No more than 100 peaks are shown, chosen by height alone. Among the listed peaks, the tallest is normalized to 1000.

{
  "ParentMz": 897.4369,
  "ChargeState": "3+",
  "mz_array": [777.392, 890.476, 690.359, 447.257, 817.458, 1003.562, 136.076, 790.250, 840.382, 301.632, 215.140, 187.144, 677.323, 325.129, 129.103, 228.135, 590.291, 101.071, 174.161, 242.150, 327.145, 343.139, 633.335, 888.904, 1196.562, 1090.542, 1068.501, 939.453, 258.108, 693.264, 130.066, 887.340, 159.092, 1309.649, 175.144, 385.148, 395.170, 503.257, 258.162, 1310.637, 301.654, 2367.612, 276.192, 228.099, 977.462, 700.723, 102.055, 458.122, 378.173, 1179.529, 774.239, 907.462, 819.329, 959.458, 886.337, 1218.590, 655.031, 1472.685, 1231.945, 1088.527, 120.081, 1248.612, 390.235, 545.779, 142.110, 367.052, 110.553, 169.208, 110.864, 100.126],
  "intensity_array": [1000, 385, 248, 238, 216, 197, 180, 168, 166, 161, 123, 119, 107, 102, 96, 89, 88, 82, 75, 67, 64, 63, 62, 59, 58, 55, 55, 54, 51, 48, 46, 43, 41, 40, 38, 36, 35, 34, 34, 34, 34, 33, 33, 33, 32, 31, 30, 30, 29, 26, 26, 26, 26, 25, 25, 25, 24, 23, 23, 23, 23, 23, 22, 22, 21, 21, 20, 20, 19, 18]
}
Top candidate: TIVQYEENIQYLQEVYSSNQNK [99%]
PTMs: none | Theoretical neutral mass: 2689.2871 Da | Mass error: +0.6 ppm | Share of listed intensity explained: 25% | Backbone bonds with an ion: 12 of 21 | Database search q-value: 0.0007 | Protein match: Fibrinogen gamma chain (fgg.S, A0A1L8HLM6) | Location: 122-143 | Taxon: Xenopus laevis | Measured neutral mass: 2689.289 Da | Residues the ladder does not order: T1-I2, V3-N8, N19-K22
What each peak is: immonium Y (136.076), y7 (840.382), b2 (215.140), a2 (187.144), y6 (677.323), y1-18 (129.103), y5 (590.291), immonium Q (101.071), y10 (1196.562), b9 (1090.542), y9 (1068.501), y8 (939.453), y11 (1309.649), y4 (503.257), b8 (977.462), immonium E (102.055), y10-17 (1179.529), b8-18 (959.458), b10 (1218.590), y12 (1472.685)

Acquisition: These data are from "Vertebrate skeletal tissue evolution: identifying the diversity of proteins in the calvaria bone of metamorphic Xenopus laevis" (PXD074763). Derived from Xenopus laevis. Recorded for this sample: material: calvaria bone (frontoparietal); time: stage NF60 (metamorphic tadpole). Proteins were digested with trypsin. Instrument used: Q Exactive HF-X. Fragment peaks have been charge-reduced to 1+ wherever their charge could be determined.